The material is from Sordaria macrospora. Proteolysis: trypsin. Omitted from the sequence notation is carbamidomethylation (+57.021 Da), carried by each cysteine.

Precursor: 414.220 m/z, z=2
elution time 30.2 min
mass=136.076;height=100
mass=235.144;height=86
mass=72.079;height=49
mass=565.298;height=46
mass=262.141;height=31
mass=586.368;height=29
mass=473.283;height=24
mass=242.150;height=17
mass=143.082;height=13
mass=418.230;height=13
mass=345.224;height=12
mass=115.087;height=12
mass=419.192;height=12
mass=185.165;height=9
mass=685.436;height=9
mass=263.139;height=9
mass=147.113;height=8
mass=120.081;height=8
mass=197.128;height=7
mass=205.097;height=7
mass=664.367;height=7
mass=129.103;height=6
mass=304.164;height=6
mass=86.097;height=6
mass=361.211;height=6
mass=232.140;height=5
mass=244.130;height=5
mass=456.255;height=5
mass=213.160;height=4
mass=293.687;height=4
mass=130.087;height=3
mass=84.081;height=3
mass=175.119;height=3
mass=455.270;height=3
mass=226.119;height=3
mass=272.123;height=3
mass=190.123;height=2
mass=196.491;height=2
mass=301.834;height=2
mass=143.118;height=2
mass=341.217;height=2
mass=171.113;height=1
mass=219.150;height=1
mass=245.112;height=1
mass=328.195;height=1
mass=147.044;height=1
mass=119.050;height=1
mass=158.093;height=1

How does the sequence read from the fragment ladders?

With m/z 414.220 and charge 2+, the precursor has a neutral mass of 826.425 Da.

y ions in order from the C-terminus, measured from water plus a proton (19.018):
y1 147.113: +128.095 = K
y2 262.141: +115.028 = D
y3 361.211: +99.070 = V
y4 418.230: +57.019 = G
y5 565.298: +147.068 = F
y6 664.367: +99.069 = V
From the last y ion to the intact peptide (MH+): 163.07 = Y

The peptide in the match is YVFGVDK, at 826.423 Da by calculation.

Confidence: firm
Labelled peaks: 136.076 Imm-Y; 235.144 a2+; 72.079 Imm-V; 565.298 y5+; 262.141 y2+; 418.230 y4+; 419.192 internal-FGVD; 263.139 b2+; 147.113 y1+; 120.081 Imm-F; 205.097 internal-FG; 664.367 y6+; 129.103 y1-H2O+; 304.164 internal-VFG; 361.211 y3+; 244.130 y2-H2O+; 130.087 y1-NH3+; 84.081 Imm-K-NH3; 272.123 internal-GVD; 245.112 y2-NH3+